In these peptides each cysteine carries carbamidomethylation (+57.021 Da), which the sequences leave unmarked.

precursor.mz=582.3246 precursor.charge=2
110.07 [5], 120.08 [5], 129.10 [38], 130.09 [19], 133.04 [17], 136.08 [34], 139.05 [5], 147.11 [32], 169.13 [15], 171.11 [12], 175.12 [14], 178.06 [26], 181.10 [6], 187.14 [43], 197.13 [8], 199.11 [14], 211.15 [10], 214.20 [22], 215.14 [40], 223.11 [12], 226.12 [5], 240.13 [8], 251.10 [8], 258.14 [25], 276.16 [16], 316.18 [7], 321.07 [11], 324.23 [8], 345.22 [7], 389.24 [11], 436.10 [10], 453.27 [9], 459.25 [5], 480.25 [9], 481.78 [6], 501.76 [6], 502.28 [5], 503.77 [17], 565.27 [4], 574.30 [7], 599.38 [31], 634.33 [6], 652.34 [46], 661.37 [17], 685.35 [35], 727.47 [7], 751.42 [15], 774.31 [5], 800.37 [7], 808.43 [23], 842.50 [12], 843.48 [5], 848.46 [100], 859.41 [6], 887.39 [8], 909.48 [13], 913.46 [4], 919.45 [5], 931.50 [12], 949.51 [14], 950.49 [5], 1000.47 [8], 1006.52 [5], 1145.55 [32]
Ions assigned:
mz,ion
136.08,imm. Y
175.12,y1
187.14,a2
197.13,b2-H2O
215.14,b2
480.25,y4
634.33,y6-H2O
652.34,y6
751.42,y7
848.46,y8
931.50,y9-H2O
949.51,y9
Top hit: TLTPVATAYAR - 99%
Elemental formula: C52H86N14O16
Precursor mass error: +0.0 ppm
Cleavages seen: 6 of 10
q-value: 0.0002
Protein: Bifunctional purine biosynthesis protein ATIC (ATIC, Q0VCK0)
Position in protein: 295-305
Protein's organism: Bos taurus
Order taken from the database: T1-L2, A6-T7, A8-A10

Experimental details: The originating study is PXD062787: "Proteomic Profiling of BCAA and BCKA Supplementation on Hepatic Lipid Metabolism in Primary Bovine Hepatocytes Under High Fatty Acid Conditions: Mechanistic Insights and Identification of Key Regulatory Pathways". The biological material was derived from Bos taurus. Cleavage enzyme: trypsin. Mass spectrometer: Q Exactive.